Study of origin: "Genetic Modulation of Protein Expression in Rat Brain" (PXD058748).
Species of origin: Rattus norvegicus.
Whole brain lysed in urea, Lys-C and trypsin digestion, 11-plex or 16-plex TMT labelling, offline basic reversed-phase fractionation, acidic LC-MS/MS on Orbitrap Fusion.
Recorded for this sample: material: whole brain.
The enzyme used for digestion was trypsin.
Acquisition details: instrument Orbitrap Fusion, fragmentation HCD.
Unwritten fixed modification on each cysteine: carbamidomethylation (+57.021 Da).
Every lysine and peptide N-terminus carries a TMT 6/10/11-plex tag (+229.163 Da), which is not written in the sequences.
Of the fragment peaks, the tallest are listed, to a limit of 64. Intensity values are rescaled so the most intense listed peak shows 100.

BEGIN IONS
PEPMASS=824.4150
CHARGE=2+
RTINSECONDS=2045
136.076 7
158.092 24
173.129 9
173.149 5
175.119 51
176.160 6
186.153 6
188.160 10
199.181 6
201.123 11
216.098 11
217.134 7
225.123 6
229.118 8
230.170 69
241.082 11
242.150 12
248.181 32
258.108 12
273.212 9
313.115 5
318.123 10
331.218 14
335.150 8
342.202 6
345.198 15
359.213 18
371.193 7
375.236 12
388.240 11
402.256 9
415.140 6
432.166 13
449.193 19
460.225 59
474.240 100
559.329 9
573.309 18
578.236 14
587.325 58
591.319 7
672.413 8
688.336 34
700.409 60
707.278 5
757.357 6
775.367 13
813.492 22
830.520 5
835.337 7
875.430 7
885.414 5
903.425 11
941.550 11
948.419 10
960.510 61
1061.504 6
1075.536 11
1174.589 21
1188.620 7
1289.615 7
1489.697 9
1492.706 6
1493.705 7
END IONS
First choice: EDLLLQEENCR - secure
Mods: only the fixed ones
Formula: C65[13C]4H115N18[15N]O25S
Precursor error: +1.1 ppm
Explained intensity: 58%
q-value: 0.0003
Fragment matches: 158.092 is y1-NH3, 175.119 is y1, 201.123 is DL-CO internal, 229.118 is DL internal, 230.170 is whole tag, 242.150 is LQ internal, 258.108 is QE internal, 318.123 is y2-NH3, 331.218 is a1, 335.150 is y2, 342.202 is DLL internal, 359.213 is b1, 371.193 is LQE internal, 432.166 is y3-NH3, 449.193 is y3, 474.240 is b2, 559.329 is a3, 578.236 is y4, 587.325 is b3, 672.413 is a4, 700.409 is b4, 707.278 is y5, 813.492 is b5, 835.337 is y6, 941.550 is b6, 948.419 is y7, 1061.504 is y8, 1174.589 is y9, 1289.615 is y10